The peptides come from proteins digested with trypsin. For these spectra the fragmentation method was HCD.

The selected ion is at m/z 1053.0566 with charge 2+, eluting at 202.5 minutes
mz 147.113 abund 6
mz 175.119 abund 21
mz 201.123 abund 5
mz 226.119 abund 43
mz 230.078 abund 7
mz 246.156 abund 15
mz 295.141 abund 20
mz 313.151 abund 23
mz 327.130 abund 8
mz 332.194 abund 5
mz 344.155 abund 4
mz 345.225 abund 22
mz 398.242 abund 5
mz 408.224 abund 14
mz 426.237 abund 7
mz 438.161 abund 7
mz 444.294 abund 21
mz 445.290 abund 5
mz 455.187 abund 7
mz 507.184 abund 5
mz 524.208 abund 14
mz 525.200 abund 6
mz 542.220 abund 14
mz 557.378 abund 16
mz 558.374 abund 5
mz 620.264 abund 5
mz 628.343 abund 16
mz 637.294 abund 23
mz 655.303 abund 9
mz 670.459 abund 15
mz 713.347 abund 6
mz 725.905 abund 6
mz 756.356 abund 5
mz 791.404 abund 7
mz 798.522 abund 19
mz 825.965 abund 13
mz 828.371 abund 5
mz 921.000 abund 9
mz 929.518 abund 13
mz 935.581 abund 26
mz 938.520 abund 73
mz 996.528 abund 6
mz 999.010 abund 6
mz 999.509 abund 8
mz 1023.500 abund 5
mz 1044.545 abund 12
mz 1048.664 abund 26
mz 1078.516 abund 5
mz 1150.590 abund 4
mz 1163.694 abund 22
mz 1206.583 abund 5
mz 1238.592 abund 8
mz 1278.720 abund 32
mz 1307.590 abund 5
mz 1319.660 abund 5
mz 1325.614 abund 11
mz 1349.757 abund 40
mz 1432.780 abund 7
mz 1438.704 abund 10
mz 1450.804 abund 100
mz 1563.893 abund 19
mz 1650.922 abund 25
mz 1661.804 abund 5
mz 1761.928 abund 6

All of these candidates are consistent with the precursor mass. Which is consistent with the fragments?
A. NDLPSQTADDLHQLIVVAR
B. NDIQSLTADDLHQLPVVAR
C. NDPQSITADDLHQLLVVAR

Candidate C, NDPQSITADDLHQLLVVAR. Count the b and y ions that match: 20 for A, 7 for B and 26 for C.

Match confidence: very strong, 99%
Identified fragments:
- y1, 175.119
- internal-SI, 201.123
- internal-PQ, 226.119
- b2, 230.078
- y2, 246.156
- internal-PQS-H2O, 295.141
- internal-PQS, 313.151
- b3, 327.130
- y3, 345.225
- internal-PQSI, 426.237
- b4-NH3, 438.161
- y4, 444.294
- b4, 455.187
- b5-H2O, 524.208
- b5-NH3, 525.200
- b5, 542.220
- y5, 557.378
- b6-H2O, 637.294
- b6, 655.303
- y6, 670.459
- y13++, 725.905
- b7, 756.356
- y7, 798.522
- y15++, 825.965
- y17-H2O++, 929.518
- y8, 935.581
- y17++, 938.520
- p-NH3++, 1044.545
- y9, 1048.664
- y10, 1163.694
- y11, 1278.720
- b12, 1307.590
- y12, 1349.757
- y13, 1450.804
- y14, 1563.893
- y15, 1650.922
- b15, 1661.804